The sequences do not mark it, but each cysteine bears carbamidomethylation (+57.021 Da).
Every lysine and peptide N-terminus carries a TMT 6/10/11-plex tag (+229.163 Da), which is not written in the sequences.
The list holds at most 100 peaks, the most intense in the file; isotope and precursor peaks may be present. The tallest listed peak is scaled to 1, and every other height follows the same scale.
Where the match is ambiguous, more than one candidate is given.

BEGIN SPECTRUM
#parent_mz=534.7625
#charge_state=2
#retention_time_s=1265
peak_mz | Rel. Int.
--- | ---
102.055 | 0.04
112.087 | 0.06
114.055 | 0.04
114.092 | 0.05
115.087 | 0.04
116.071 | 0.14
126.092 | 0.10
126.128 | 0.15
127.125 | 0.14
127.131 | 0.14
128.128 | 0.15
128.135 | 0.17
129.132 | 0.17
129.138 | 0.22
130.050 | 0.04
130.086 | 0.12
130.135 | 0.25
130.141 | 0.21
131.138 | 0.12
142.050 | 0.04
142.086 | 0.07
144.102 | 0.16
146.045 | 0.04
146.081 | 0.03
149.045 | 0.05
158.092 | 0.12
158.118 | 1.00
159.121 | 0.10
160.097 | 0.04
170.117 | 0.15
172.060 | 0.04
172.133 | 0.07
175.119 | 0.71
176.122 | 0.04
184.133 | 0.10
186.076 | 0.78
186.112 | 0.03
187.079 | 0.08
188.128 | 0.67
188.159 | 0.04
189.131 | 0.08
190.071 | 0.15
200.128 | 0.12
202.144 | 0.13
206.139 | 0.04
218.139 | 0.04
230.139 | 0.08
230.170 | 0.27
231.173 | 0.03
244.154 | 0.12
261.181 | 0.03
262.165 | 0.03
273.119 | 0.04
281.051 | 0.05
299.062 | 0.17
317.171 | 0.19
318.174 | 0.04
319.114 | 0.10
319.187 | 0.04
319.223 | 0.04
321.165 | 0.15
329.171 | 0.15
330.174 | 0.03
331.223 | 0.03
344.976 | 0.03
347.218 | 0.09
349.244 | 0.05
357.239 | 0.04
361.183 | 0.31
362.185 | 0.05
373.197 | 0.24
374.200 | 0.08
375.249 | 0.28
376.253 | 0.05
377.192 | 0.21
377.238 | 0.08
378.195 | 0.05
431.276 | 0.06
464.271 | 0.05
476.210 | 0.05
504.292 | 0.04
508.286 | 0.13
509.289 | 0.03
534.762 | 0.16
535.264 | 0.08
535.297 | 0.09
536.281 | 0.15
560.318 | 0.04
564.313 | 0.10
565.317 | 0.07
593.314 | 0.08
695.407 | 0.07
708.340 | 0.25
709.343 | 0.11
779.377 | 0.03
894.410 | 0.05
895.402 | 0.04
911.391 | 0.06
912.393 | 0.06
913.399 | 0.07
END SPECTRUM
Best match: FSEDADR - 98%
Modifications: only the fixed ones
Formula: C42[13C]4H70N11[15N]O17
Explained intensity: 36%
Cleavages seen: 6 of 6
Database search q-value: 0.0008
Residues whose order the peaks leave open: none
Annotated peaks:
102.055  Imm-E
112.087  Imm-R-NH3
126.128  reporter
127.125  reporter
127.131  reporter
128.128  reporter
128.135  reporter
129.132  reporter
129.138  reporter
130.135  reporter
130.141  reporter
131.138  reporter
158.092  y1-NH3
175.119  y1
176.122  y1 isotope
230.170  tag ion
231.173  tag ion isotope
273.119  y2-NH3
349.244  a1
361.183  y3
362.185  y3 isotope
377.238  b1
464.271  b2
476.210  y4
534.762  parent²⁺
535.264  parent²⁺ isotope
593.314  b3
708.340  b4
709.343  b4 isotope
779.377  b5
894.410  b6

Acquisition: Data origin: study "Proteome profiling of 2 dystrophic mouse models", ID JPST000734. The biological source of the sample is Mus musculus. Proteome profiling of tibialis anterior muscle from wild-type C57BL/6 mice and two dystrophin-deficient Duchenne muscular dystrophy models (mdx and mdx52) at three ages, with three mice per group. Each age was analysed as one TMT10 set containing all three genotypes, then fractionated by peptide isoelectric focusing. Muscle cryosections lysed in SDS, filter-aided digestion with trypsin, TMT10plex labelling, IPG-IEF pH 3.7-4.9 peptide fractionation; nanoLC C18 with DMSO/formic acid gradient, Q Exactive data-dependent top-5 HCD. The sample: strain: C57BL/6 background; material: tibialis anterior muscle; health: mixed: healthy and Duchenne muscular dystrophy models; time: 80 weeks of age; multiplexed genotypes: wild type, mdx, mdx52 (3 mice each); fraction: IEF fraction 16. Digest: trypsin. Instrument and fragmentation method: Q Exactive, HCD.